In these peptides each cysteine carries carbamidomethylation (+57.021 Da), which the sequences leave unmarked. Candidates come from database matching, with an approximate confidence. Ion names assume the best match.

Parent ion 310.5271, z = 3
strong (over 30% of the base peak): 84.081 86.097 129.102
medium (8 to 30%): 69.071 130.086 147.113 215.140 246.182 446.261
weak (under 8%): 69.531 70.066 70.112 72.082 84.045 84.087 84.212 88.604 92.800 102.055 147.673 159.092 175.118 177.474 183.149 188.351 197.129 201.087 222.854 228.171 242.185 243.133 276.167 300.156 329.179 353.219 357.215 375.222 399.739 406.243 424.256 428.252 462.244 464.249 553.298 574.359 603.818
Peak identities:
147.113	y1
246.182	y2
329.179	b3
129.102	y1-H2O
130.086	y1-NH3
228.171	y2-H2O
553.298	b5-H2O
201.087	int(EA)
215.140	int(EI-CO)
243.133	int(EI)
72.082	imm(V)
84.045	imm(E-H2O)
84.081	imm(K-NH3)
86.097	imm(L/I)
102.055	imm(E)
What it could be:
1. KEAEILVK - fairly confident
PTMs: none
Mass error: +0.1 ppm
Matched intensity: 78%
Bond coverage: 3 of 7
Observed mass: 928.559 Da
Order not shown by the fragments: K1-A3, E4-L6

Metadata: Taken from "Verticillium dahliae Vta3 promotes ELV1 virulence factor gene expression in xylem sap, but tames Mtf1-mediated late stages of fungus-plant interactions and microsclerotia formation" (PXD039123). Sample species: Verticillium dahliae JR2. Recorded for this sample: strain: JR2; material: mycelium; medium: potato dextrose medium; time: 5 days growth; extract: GFP-Trap pull-down eluate. Proteolysis: trypsin. Data acquired on Q Exactive HF. Charge deconvolution was applied to those fragments whose charge was readable.